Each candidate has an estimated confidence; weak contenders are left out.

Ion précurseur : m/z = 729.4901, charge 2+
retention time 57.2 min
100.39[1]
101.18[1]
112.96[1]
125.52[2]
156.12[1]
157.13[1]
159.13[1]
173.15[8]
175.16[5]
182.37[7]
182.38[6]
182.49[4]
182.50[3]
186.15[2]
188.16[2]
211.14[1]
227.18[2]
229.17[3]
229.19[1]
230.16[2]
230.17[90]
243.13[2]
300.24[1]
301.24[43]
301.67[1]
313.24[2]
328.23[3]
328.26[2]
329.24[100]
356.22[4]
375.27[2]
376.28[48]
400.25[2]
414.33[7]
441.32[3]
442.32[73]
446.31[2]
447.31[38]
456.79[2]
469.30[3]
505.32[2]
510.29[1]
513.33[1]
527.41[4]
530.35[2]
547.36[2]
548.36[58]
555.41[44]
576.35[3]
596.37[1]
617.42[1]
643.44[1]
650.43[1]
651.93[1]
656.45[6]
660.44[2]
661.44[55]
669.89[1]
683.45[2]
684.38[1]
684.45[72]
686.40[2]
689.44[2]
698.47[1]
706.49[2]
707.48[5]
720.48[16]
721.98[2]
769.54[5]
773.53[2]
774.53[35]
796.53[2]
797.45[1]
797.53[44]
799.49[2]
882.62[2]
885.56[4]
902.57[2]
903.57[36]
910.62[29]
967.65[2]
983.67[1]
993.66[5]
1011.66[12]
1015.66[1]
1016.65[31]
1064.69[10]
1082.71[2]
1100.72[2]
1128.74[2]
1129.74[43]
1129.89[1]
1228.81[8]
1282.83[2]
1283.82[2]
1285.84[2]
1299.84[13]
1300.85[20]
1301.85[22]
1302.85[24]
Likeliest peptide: (tmt)-VLLEILTAK(tmt) (prob. 99%)
Modified residues: a TMT 6/10/11-plex tag on the N-terminus and a TMT 6/10/11-plex tag on K9
Formula: C63[13C]8H126N12[15N]2O17
Calculated mass: 1456.9634 Da
Mass error: +1.5 ppm
Matched intensity: 81%
Cleavages seen: 8 of 8
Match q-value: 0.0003
Source protein: Anthranilate synthase component I family protein (DQK91_05025, A0A6P1ZKA9)
Residues: 455-463
Organism: Oceanidesulfovibrio marinus
Order taken from the database: none
Fragment matches:
int. LL: 227.18
intact tag: 230.17
int. LE: 243.13
a1: 301.24
b1: 329.24
int. LLE: 356.22
y1: 376.28
a2: 414.33
b2: 442.32
y2: 447.31
int. LLEI: 469.30
a3: 527.41
y3-H2O: 530.35
y3: 548.36
b3: 555.41
y4-H2O: 643.44
a4: 656.45
y4: 661.44
b4: 684.45
precursor-H2O²⁺: 720.48
a5: 769.54
y5: 774.53
b5: 797.53
a6: 882.62
y6-H2O: 885.56
y6: 903.57
b6: 910.62
a7: 983.67
b7-H2O: 993.66
b7: 1011.66
y7: 1016.65
b8-H2O: 1064.69
b8: 1082.71
y8: 1129.74

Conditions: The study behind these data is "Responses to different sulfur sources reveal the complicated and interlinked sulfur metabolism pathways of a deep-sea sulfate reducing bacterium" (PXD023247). The origin of the sample is Oceanidesulfovibrio marinus. Sample details: run type: fraction series; strain: CS1; material: cells. The digestion used trypsin. Spectra were acquired by HCD fragmentation; the instrument was Q Exactive Plus.